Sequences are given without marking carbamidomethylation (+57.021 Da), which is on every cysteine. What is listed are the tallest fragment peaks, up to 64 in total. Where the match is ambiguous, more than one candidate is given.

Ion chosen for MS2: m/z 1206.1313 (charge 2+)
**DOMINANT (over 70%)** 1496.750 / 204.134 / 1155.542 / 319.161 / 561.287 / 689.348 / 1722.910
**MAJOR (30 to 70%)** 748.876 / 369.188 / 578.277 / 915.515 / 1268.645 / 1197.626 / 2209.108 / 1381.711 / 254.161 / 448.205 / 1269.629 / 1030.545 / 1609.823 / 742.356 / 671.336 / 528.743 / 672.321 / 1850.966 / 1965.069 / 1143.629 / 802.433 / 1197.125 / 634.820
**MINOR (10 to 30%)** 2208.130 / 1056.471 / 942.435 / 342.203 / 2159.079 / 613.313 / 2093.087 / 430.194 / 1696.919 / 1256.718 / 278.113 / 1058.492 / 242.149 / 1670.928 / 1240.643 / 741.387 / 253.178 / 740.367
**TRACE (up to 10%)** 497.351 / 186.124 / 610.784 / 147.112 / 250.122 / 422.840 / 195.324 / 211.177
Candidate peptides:
#1 RPDIMEAENVLLDLIQLEDGK 99%
Molecular formula: C104H175N27O36S; Theoretical neutral mass: 2410.2414 Da; Precursor mass error: +2.8 ppm; Share of listed intensity explained: 84%; Cleavages seen: 17 of 20; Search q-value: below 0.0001; From protein: Tail-specific protease (B9G79_13740, A0A1Z3NAS6); Residues: 641-661; Measured neutral mass: 2410.248 Da; Residues whose order the peaks leave open: R1-P2, I4-M5, A7-E8
Assigned peaks:
147.112: y1
186.124: y2-H2O
204.134: y2
242.149: internal IQ
254.161: b2
319.161: y3
342.203: internal LLD
369.188: b3
430.194: y4-H2O
448.205: y4
561.287: y5
578.277: b10(2+)
613.313: b5
634.820: b11(2+)
671.336: y6-H2O
672.321: y6-NH3
689.348: y6
740.367: b13-NH3(2+)
742.356: b6
748.876: b13(2+)
802.433: y7
915.515: y8
942.435: b8
1030.545: y9
1056.471: b9
1143.629: y10
1155.542: b10
1197.125: precursor-H2O(2+)
1197.626: precursor-NH3(2+)
1240.643: a11
1256.718: y11
1268.645: b11
1381.711: b12
1496.750: b13
1609.823: b14
1722.910: b15
1850.966: b16
2093.087: b18
2208.130: b19

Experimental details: The sample: organism: Bdellovibrio bacteriovorus; material: cells; extract: whole cell extract; method: Q Exactive, HCD, 120 min gradient. The digesting enzyme was trypsin. Method used for fragmentation: HCD.